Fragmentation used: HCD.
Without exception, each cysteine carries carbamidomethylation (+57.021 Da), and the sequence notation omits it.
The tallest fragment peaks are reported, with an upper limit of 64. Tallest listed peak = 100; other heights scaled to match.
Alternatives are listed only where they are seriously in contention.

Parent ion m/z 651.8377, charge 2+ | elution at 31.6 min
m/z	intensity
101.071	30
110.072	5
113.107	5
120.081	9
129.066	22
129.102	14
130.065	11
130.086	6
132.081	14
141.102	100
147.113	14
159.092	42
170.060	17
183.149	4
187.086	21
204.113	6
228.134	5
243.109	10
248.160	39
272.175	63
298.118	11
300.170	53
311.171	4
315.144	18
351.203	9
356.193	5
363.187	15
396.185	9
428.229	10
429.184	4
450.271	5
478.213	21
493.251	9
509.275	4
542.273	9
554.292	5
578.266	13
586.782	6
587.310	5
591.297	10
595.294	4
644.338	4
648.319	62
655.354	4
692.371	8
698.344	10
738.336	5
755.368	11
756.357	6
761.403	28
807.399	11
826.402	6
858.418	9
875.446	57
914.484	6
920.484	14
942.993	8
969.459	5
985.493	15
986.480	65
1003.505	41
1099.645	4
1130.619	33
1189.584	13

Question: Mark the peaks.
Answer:
147.113,y1
248.160,y2
363.187,y3
478.213,y4
591.297,y5
648.319,y6
761.403,y7
875.446,y8
1003.505,y9
1189.584,y10
595.294,y10^2
300.170,b2
428.229,b3
542.273,b4
655.354,b5
129.102,y1-H2O
130.086,y1-NH3
858.418,y8-NH3
985.493,y9-H2O
986.480,y9-NH3
493.251,y9-H2O^2
586.782,y10-NH3^2
272.175,a2
228.134,NL internal
243.109,QN internal
315.144,WQ internal
356.193,QNL internal
101.071,imm Q
159.092,imm W

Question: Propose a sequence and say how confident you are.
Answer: IWQNLGLDDTK
Chance of being right: 0.99
Other candidates: none

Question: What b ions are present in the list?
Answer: b2, b3, b4 and b5.